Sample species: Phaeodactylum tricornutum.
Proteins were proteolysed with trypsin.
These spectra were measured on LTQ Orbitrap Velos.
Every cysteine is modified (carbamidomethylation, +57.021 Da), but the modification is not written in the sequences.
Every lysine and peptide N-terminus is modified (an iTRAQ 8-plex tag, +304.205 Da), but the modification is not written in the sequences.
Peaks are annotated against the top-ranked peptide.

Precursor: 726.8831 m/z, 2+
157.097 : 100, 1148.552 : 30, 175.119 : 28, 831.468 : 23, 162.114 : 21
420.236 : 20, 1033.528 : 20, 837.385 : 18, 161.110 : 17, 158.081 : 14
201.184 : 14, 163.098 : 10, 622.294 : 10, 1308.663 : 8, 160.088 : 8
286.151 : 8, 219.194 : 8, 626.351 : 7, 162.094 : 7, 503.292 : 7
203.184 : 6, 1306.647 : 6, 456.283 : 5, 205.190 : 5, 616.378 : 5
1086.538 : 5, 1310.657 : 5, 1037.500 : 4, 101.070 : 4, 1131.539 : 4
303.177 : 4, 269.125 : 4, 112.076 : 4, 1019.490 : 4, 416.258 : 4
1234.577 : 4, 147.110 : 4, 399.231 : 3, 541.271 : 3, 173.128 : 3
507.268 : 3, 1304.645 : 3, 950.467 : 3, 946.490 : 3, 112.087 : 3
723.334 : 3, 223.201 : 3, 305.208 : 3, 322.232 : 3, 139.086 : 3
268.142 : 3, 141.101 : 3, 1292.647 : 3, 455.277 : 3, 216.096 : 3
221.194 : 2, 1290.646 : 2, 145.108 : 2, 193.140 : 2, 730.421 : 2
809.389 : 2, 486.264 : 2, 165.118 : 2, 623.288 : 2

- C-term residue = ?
  The residue is arginine (R).

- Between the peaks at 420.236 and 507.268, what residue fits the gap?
  The gap amounts to 87.032; the matching residue is serine (S) at residue mass 87.032.

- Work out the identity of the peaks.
  175.119 y_1 +R | 303.177 y_2 +Q | 416.258 y_3 +L | 503.292 y_4 +S | 616.378 y_5 +I | 730.421 y_6 +N | 831.468 y_7 +T | 946.490 y_8 +D | 1033.528 y_9 +S | 420.236 b_1 +D | 507.268 b_2 +S | 622.294 b_3 +D | 723.334 b_4 +T | 837.385 b_5 +N | 950.467 b_6 +I | 1037.500 b_7 +S | 286.151 y_2-NH3 | 399.231 y_3-NH3 | 486.264 y_4-NH3 | 1019.490 b_7-H2O | 809.389 a_5 | 101.070 imm. Q | 112.087 imm. R-NH3

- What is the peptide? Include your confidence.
  DSDTNISLQR
P(correct): 99%

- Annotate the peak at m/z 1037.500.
  mz=1037.500; ion=b_7; description=the first 7 residues (DSDTNIS), charge 1+

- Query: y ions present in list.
  y1, y2, y3, y4, y5, y6, y7, y8 and y9.